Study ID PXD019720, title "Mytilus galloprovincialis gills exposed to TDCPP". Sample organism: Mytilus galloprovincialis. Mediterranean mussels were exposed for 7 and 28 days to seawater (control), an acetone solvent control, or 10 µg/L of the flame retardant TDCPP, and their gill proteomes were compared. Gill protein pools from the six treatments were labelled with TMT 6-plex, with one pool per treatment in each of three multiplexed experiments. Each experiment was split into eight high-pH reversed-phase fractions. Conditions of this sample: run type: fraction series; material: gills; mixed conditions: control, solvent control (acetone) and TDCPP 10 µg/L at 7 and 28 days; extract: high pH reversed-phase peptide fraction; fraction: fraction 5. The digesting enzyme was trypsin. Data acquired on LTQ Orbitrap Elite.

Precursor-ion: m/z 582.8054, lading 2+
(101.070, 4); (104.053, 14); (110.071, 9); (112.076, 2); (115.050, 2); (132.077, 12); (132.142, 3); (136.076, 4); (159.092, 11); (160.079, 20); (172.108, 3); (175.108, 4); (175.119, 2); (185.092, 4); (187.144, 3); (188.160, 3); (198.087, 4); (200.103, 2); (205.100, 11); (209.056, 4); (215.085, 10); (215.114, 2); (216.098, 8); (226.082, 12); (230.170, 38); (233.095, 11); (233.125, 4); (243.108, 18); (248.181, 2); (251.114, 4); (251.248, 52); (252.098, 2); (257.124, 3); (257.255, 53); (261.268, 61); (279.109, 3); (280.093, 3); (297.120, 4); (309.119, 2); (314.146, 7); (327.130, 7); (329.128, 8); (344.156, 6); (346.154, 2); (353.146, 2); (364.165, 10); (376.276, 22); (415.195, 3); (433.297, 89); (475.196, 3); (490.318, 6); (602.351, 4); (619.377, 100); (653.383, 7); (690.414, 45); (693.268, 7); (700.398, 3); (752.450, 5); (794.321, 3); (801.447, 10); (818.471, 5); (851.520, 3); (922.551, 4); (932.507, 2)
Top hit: MTNQAWGK[TMT6plex]
Confidence: confident, 99%
Elemental formula: C48[13C]4H82N13[15N]O14S
Calculated monoisotopic mass: 1163.5960 Da
Bond coverage: 6 of 7
Source protein: Tubulin polymerization-promoting protein family member 3 (MGAL_10B070910, A0A8B6EIH5)
Taxon: Mytilus galloprovincialis
Annotated peaks: y3 619.377 | y2 433.297 | y4 690.414 | tag ion 230.170 | y1 376.276 | int(NQ) 243.108 | immonium M 104.053 | b2 233.095 | immonium W 159.092 | a2 205.100 | b2-H2O 215.085 | y5-NH3 801.447 | b3-H2O 329.128 | int(TN) 216.098 | int(NQA) 314.146 | int(TNQ) 344.156 | y5 818.471 | immonium Q 101.070 | int(TN-H2O) 198.087 | y3-NH3 602.351 | int(TNQA) 415.195 | b4 475.196 | int(QA-CO) 172.108 | int(QA) 200.103 | y6 932.507 | int(NQ-CO) 215.114